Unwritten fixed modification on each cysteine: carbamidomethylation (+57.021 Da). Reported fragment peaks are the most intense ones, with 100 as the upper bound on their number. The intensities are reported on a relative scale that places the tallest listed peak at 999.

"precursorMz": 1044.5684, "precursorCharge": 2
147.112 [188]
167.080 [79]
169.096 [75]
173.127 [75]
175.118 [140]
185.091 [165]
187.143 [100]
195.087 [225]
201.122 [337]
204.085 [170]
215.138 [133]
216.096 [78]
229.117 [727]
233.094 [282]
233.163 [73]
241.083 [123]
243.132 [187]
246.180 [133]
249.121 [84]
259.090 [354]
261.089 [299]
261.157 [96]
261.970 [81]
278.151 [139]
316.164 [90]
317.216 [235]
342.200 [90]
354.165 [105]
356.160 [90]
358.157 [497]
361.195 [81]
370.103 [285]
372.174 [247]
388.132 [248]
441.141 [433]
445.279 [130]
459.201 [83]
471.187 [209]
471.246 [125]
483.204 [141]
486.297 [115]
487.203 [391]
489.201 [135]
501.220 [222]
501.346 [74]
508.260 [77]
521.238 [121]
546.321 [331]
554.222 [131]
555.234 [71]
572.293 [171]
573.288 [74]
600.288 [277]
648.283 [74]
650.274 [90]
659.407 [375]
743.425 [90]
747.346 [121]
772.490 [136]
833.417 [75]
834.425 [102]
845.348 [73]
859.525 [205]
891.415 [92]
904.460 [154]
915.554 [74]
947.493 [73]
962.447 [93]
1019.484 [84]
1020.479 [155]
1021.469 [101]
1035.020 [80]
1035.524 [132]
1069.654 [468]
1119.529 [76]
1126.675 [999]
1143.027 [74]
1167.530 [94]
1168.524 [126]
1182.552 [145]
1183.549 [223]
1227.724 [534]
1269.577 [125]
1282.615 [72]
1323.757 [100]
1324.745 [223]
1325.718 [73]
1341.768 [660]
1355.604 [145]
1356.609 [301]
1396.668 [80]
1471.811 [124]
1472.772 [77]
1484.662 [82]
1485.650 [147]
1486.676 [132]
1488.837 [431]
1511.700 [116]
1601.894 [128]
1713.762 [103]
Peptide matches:
  VEEELFNTGPLSILTQAVK, firm, 99%
Molecular formula: C94H154N22O31
Calculated mass: 2087.1150 Da
Mass error: +3.5 ppm
Intensity explained: 55%
Cleavages seen: 16 of 18
Order not shown by the fragments: V1-E2, P10-L11
Annotated peaks:
| m/z | ion |
|---|---|
| 147.112 | y1 |
| 187.143 | int. LT-CO |
| 201.122 | a2 |
| 215.138 | int. LT |
| 216.096 | int. NT |
| 229.117 | b2 |
| 233.163 | int. LF-CO |
| 243.132 | int. EL |
| 246.180 | y2 |
| 259.090 | int. EE |
| 261.157 | int. LF |
| 317.216 | y3 |
| 354.165 | int. EEL-H2O |
| 358.157 | b3 |
| 372.174 | int. EEL |
| 388.132 | int. EEE |
| 445.279 | y4 |
| 487.203 | b4 |
| 501.220 | int. EEEL |
| 546.321 | y5 |
| 572.293 | a5 |
| 600.288 | b5 |
| 659.407 | y6 |
| 747.346 | b6 |
| 772.490 | y7 |
| 859.525 | y8 |
| 962.447 | b8 |
| 1069.654 | y10 |
| 1126.675 | y11 |
| 1227.724 | y12 |
| 1323.757 | y13-H2O |
| 1324.745 | y13-NH3 |
| 1341.768 | y13 |
| 1471.811 | y14-NH3 |
| 1488.837 | y14 |
| 1601.894 | y15 |
Looks chimeric with: EMIDLESTFEQLENEMK, charge 2, m/z 1043.47; its peaks: b2 261.089, y2 278.151, b4 489.201, y4 521.238, y5 650.274, y7 891.415, y9 1167.530, y11 1355.604

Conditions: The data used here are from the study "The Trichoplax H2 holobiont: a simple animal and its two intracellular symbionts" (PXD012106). The sample analysed here came from Trichoplax sp. H2. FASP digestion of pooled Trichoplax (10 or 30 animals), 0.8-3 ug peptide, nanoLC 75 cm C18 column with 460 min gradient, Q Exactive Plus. Experimental condition: material: whole animals. Peptides were produced with trypsin as the protease. Fragmentation mode: HCD.